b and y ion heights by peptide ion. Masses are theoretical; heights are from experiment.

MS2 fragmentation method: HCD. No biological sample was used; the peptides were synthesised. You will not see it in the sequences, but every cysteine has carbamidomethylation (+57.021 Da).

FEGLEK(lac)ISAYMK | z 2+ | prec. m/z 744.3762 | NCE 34
moz 147.113 height 303 annotation y1
moz 277.118 height 819 annotation b2
moz 278.153 height 365 annotation y2
moz 334.140 height 1000 annotation b3
moz 441.217 height 381 annotation y3
moz 447.224 height 38 annotation b4
moz 512.254 height 259 annotation y4
moz 576.266 height 48 annotation b5
moz 599.286 height 900 annotation y5
moz 712.370 height 714 annotation y6
moz 776.383 height 55 annotation b6
moz 889.467 height 25 annotation b7
moz 912.486 height 562 annotation y7
moz 1041.529 height 759 annotation y8
moz 1154.613 height 144 annotation y9
moz 1211.634 height 773 annotation y10
moz 1340.677 height 75 annotation y11

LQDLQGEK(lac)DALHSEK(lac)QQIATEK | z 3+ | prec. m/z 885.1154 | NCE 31
moz 147.113 height 99 annotation y1
moz 242.150 height 850 annotation b2
moz 276.155 height 118 annotation y2
moz 357.177 height 1000 annotation b3
moz 377.203 height 256 annotation y3
moz 409.224 height 9 annotation y7(2+)
moz 448.240 height 245 annotation y4
moz 470.261 height 118 annotation b4
moz 550.267 height 25 annotation b9(2+)
moz 561.324 height 129 annotation y5
moz 598.320 height 87 annotation b5
moz 655.341 height 33 annotation b6
moz 685.849 height 135 annotation y11(2+)
moz 689.383 height 60 annotation y6
moz 710.857 height 9 annotation b12(2+)
moz 742.391 height 22 annotation y12(2+)
moz 754.373 height 11 annotation b13(2+)
moz 777.910 height 108 annotation y13(2+)
moz 784.384 height 10 annotation b7
moz 817.441 height 99 annotation y7
moz 835.423 height 160 annotation y14(2+)
moz 918.952 height 15 annotation b15(2+)
moz 935.481 height 298 annotation y15(2+)
moz 982.982 height 35 annotation b16(2+)
moz 984.500 height 24 annotation b8
moz 1000.003 height 56 annotation y16(2+)
moz 1017.557 height 53 annotation y8
moz 1028.513 height 722 annotation y17(2+)
moz 1092.543 height 189 annotation y18(2+)
moz 1099.527 height 7 annotation b9
moz 1146.600 height 52 annotation y9
moz 1149.085 height 124 annotation y19(2+)
moz 1206.598 height 499 annotation y20(2+)
moz 1233.632 height 143 annotation y10
moz 1270.627 height 11 annotation y21(2+)
moz 1370.691 height 128 annotation y11
moz 1554.812 height 23 annotation y13
moz 1669.839 height 37 annotation y14
moz 1869.955 height 11 annotation y15

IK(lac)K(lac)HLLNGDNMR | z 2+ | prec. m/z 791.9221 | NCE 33
moz 175.119 height 506 annotation y1
moz 314.207 height 498 annotation b2
moz 420.202 height 453 annotation y3
moz 514.324 height 329 annotation b3
moz 535.264 height 298 annotation y9(2+)
moz 592.251 height 291 annotation y5
moz 635.322 height 438 annotation y10(2+)
moz 651.382 height 406 annotation b4
moz 706.294 height 515 annotation y6
moz 735.380 height 360 annotation y11(2+)
moz 764.466 height 250 annotation b5
moz 819.378 height 1000 annotation y7
moz 877.551 height 129 annotation b6
moz 932.462 height 836 annotation y8
moz 1069.521 height 948 annotation y9
moz 1163.642 height 74 annotation b9
moz 1269.637 height 675 annotation y10

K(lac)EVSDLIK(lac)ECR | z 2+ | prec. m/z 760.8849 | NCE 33
moz 175.119 height 1000 annotation y1
moz 316.150 height 84 annotation b5(2+)
moz 330.166 height 925 annotation b2
moz 429.234 height 496 annotation b3
moz 857.461 height 130 annotation b7

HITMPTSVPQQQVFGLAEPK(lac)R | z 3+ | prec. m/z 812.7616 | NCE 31
moz 175.119 height 298 annotation y1
moz 236.648 height 23 annotation y3(2+)
moz 251.150 height 247 annotation b2
moz 290.649 height 13 annotation b5(2+)
moz 336.687 height 21 annotation y5(2+)
moz 341.173 height 54 annotation b6(2+)
moz 352.198 height 118 annotation b3
moz 375.235 height 67 annotation y2
moz 384.689 height 23 annotation b7(2+)
moz 421.740 height 12 annotation y7(2+)
moz 472.288 height 635 annotation y3
moz 483.238 height 348 annotation b4
moz 601.330 height 322 annotation y4
moz 610.808 height 28 annotation b11(2+)
moz 672.367 height 380 annotation y5
moz 674.838 height 47 annotation b12(2+)
moz 681.339 height 112 annotation b6
moz 724.372 height 135 annotation b13(2+)
moz 768.371 height 135 annotation b7
moz 785.423 height 302 annotation y13(2+)
moz 826.417 height 51 annotation b15(2+)
moz 834.957 height 11 annotation y14(2+)
moz 842.473 height 541 annotation y7
moz 867.439 height 579 annotation b8
moz 878.473 height 14 annotation y15(2+)
moz 964.492 height 51 annotation b9
moz 989.541 height 1000 annotation y8
moz 1088.610 height 289 annotation y9
moz 1092.551 height 54 annotation b10
moz 1093.567 height 38 annotation y19(2+)
moz 1216.668 height 172 annotation y10
moz 1220.609 height 67 annotation b11
moz 1344.727 height 43 annotation y11
moz 1447.736 height 20 annotation b13
moz 1472.786 height 4 annotation y12
moz 1569.838 height 12 annotation y13

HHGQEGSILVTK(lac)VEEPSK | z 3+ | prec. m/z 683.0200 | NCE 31
moz 147.113 height 1000 annotation y1
moz 234.145 height 150 annotation y2
moz 275.125 height 316 annotation b2
moz 295.128 height 110 annotation b5(2+)
moz 323.638 height 34 annotation b6(2+)
moz 331.198 height 939 annotation y3
moz 367.154 height 287 annotation b7(2+)
moz 423.696 height 437 annotation b8(2+)
moz 444.737 height 35 annotation y7(2+)
moz 460.205 height 75 annotation b4
moz 460.240 height 369 annotation y4
moz 480.238 height 432 annotation b9(2+)
moz 495.261 height 288 annotation y8(2+)
moz 529.773 height 29 annotation b10(2+)
moz 544.795 height 136 annotation y9(2+)
moz 589.283 height 743 annotation y5
moz 680.354 height 288 annotation b12(2+)
moz 688.351 height 546 annotation y6
moz 729.889 height 46 annotation b13(2+)
moz 733.301 height 350 annotation b7
moz 846.385 height 979 annotation b8
moz 888.467 height 321 annotation y7
moz 959.469 height 372 annotation b9
moz 989.515 height 926 annotation y8
moz 1058.538 height 229 annotation b10
moz 1088.583 height 63 annotation y9
moz 1159.585 height 73 annotation b11
moz 1201.667 height 20 annotation y10
moz 1314.751 height 60 annotation y11

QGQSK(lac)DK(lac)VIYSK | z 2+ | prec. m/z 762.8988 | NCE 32
moz 147.113 height 453 annotation y1
moz 186.087 height 300 annotation b2
moz 234.145 height 777 annotation y2
moz 314.146 height 184 annotation b3
moz 397.208 height 1000 annotation y3
moz 401.178 height 134 annotation b4
moz 508.256 height 41 annotation b8(2+)
moz 510.292 height 653 annotation y4
moz 562.814 height 24 annotation y8(2+)
moz 601.294 height 16 annotation b5
moz 606.330 height 41 annotation y9(2+)
moz 609.361 height 210 annotation y5
moz 670.359 height 6 annotation y10(2+)
moz 716.321 height 123 annotation b6
moz 809.477 height 195 annotation y6
moz 916.437 height 87 annotation b7
moz 924.504 height 453 annotation y7
moz 1015.505 height 31 annotation b8
moz 1124.620 height 162 annotation y8
moz 1128.589 height 50 annotation b9
moz 1211.652 height 234 annotation y9
moz 1339.710 height 28 annotation y10
moz 1378.685 height 22 annotation b11
moz 1396.732 height 24 annotation y11

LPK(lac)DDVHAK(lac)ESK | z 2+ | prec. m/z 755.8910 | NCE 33
moz 147.113 height 360 annotation y1
moz 211.144 height 96 annotation b2
moz 234.145 height 288 annotation y2
moz 411.260 height 121 annotation b3
moz 563.304 height 164 annotation y4
moz 634.341 height 167 annotation y5
moz 639.322 height 69 annotation b10(2+)
moz 650.823 height 134 annotation y10(2+)
moz 699.349 height 1000 annotation y11(2+)
moz 771.400 height 224 annotation y6
moz 870.468 height 76 annotation y7
moz 948.479 height 107 annotation b8
moz 985.495 height 83 annotation y8
moz 1100.522 height 326 annotation y9
moz 1300.638 height 171 annotation y10

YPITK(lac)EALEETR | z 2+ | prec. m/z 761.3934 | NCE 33
moz 175.119 height 1000 annotation y1
moz 261.123 height 609 annotation b2
moz 276.167 height 424 annotation y2
moz 405.209 height 141 annotation y3
moz 534.252 height 214 annotation y4
moz 647.336 height 146 annotation y5
moz 674.338 height 136 annotation b11(2+)
moz 718.373 height 339 annotation y6
moz 847.416 height 448 annotation y7
moz 1047.532 height 349 annotation y8
moz 1148.579 height 642 annotation y9
moz 1261.663 height 173 annotation y10

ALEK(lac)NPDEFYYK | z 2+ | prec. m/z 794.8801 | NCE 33
moz 147.113 height 247 annotation y1
moz 185.128 height 403 annotation b2
moz 310.176 height 294 annotation y2
moz 314.171 height 103 annotation b3
moz 473.239 height 215 annotation y3
moz 514.287 height 80 annotation b4
moz 620.308 height 166 annotation y4
moz 749.350 height 164 annotation y5
moz 864.377 height 130 annotation y6
moz 961.430 height 1000 annotation y7
moz 1075.473 height 447 annotation y8
moz 1275.589 height 230 annotation y9
moz 1404.632 height 182 annotation y10

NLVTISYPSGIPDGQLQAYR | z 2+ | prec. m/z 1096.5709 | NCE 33
moz 175.119 height 268 annotation y1
moz 228.134 height 424 annotation b2
moz 327.203 height 327 annotation b3
moz 428.250 height 182 annotation b4
moz 835.442 height 491 annotation y7
moz 950.469 height 73 annotation y8
moz 1047.522 height 494 annotation y9
moz 1217.627 height 80 annotation y11
moz 1401.712 height 1000 annotation y13
moz 1564.775 height 198 annotation y14
moz 1651.807 height 297 annotation y15
moz 1764.891 height 82 annotation y16

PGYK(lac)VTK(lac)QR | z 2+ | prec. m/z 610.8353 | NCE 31
moz 155.081 height 646 annotation b2
moz 175.119 height 247 annotation y1
moz 303.178 height 161 annotation y2
moz 318.145 height 339 annotation b3
moz 352.208 height 2 annotation y5(2+)
moz 452.267 height 48 annotation y6(2+)
moz 459.750 height 1 annotation b7(2+)
moz 503.294 height 223 annotation y3
moz 518.261 height 486 annotation b4
moz 523.779 height 1 annotation b8(2+)
moz 533.798 height 88 annotation y7(2+)
moz 604.341 height 875 annotation y4
moz 617.329 height 220 annotation b5
moz 703.410 height 1000 annotation y5
moz 718.377 height 26 annotation b6
moz 903.526 height 444 annotation y6
moz 918.493 height 27 annotation b7
moz 1046.552 height 13 annotation b8
moz 1066.589 height 238 annotation y7
moz 1123.611 height 566 annotation y8

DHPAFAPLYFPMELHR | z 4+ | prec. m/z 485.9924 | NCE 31
moz 156.593 height 34 annotation y2(2+)
moz 175.119 height 254 annotation y1
moz 253.093 height 505 annotation b2
moz 261.471 height 36 annotation y6(3+)
moz 312.178 height 162 annotation y2
moz 320.148 height 116 annotation b6(2+)
moz 350.146 height 39 annotation b3
moz 368.674 height 78 annotation b7(2+)
moz 391.703 height 724 annotation y6(2+)
moz 421.183 height 316 annotation b4
moz 425.262 height 333 annotation y3
moz 465.237 height 210 annotation y7(2+)
moz 546.768 height 103 annotation y8(2+)
moz 554.305 height 601 annotation y4
moz 568.251 height 529 annotation b5
moz 580.282 height 64 annotation b10(2+)
moz 603.310 height 22 annotation y9(2+)
moz 639.289 height 1000 annotation b6
moz 651.837 height 68 annotation y10(2+)
moz 685.345 height 301 annotation y5
moz 782.398 height 973 annotation y6
moz 849.425 height 175 annotation b8
moz 929.466 height 204 annotation y7
moz 1092.530 height 56 annotation y8

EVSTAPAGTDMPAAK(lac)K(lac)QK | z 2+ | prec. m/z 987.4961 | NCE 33
moz 147.113 height 87 annotation y1
moz 229.118 height 125 annotation b2
moz 275.171 height 69 annotation y2
moz 475.287 height 124 annotation y3
moz 675.404 height 184 annotation y4
moz 743.882 height 233 annotation y13(2+)
moz 746.441 height 166 annotation y5
moz 779.401 height 59 annotation y14(2+)
moz 817.478 height 86 annotation y6
moz 914.531 height 772 annotation y7
moz 1045.571 height 314 annotation y8
moz 1160.598 height 196 annotation y9
moz 1261.646 height 91 annotation y10
moz 1318.667 height 322 annotation y11
moz 1389.704 height 147 annotation y12
moz 1486.757 height 1000 annotation y13